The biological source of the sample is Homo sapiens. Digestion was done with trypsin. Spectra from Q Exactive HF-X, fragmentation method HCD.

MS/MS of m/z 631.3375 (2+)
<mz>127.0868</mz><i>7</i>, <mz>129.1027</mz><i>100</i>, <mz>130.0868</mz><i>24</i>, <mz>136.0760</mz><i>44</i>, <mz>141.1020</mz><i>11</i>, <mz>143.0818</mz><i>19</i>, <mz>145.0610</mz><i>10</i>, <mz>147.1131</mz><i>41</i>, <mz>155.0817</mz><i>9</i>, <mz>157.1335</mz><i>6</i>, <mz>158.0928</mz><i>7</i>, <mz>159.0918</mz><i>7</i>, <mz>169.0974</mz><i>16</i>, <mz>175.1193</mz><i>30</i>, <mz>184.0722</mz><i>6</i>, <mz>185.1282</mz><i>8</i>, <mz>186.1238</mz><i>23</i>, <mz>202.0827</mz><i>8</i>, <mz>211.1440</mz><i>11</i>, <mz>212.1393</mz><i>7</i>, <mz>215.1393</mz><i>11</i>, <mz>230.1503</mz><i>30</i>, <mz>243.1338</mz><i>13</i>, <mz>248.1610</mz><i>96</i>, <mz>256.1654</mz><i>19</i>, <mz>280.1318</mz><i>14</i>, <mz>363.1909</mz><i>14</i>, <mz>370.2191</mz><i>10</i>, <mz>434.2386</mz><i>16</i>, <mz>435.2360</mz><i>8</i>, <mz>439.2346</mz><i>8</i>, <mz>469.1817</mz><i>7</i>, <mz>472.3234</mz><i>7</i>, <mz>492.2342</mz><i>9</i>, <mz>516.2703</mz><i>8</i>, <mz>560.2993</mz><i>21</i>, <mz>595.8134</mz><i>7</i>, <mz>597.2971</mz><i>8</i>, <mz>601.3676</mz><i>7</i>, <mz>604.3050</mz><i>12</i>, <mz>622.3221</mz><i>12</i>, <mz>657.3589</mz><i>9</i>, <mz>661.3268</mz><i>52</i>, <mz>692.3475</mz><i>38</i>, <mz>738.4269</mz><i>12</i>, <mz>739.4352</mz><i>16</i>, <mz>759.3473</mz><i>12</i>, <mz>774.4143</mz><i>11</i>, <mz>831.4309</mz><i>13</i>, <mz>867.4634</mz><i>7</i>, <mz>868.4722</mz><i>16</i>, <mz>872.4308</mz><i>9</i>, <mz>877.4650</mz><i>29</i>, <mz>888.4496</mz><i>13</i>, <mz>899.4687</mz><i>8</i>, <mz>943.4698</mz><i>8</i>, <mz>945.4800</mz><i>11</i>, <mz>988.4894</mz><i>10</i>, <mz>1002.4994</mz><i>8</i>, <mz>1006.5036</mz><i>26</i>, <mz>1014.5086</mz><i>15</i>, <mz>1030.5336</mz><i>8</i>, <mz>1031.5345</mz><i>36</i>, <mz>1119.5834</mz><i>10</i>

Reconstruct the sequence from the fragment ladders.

In neutral form, the 2+ precursor at m/z 631.3375 has a mass of 1260.660 Da.

Here is the y series, read from the C-terminus and starting from water plus a proton (19.018):
y1 147.1131: +128.0953 = K
y2 248.1610: +101.0479 = T
y3 363.1909: +115.0299 = D
y4 492.2342: +129.0433 = E
y6 692.3475: +200.1133 = a gap consistent with L/I + S, or T + V
y7 877.4650: +185.1175 = K(+57.02)
y8 1006.5036: +129.0386 = E
y9 1119.5834: +113.0798 = L/I
Final y -> MH+: 142.08 = perhaps A + A

b series from the N-terminal end, starting value H+ (1.007):
b2 143.0818: +142.0745 = perhaps A + A
b3 256.1654: +113.0836 = L/I
b ion 657.3589: +401.1935 = an unread stretch
b ion 1014.5086: +357.1497 = an unread stretch
Spacing between the final b ion and MH+ minus water: 229.15 = a gap consistent with K + T

Given the precursor mass, the b ion at 657.3589 and the y ion at 692.3475 break bonds that are 87.03 apart: S
Given the precursor mass, the b ion at 657.3589 and the y ion at 492.2342 break bonds that are 113.08 apart: L/I

So far the sequence reads <gap 142.0745>LEK(cam)SLEDTK, with masses in place of the unread parts. I and L are not distinguished.

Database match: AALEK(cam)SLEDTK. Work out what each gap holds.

The gap of 142.0745 is AA, calculated 142.074.
The whole peptide comes to 1260.656 Da, against 1260.660 measured.

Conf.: 90%
What each peak is:
m/z 147.11: y1
m/z 248.16: y2
m/z 363.19: y3
m/z 492.23: y4
m/z 692.35: y6
m/z 877.47: y7
m/z 439.23: y7^2+
m/z 1006.50: y8
m/z 1119.58: y9
m/z 560.30: y9^2+
m/z 595.81: y10^2+
m/z 143.08: b2
m/z 256.17: b3
m/z 657.36: b6
m/z 1014.51: b9
m/z 129.10: y1-H2O
m/z 130.09: y1-NH3
m/z 230.15: y2-H2O
m/z 988.49: y8-H2O
m/z 622.32: precursor-H2O^2+
m/z 157.13: internal AL-CO
m/z 185.13: internal AL
m/z 215.14: internal LE-CO
m/z 243.13: internal LE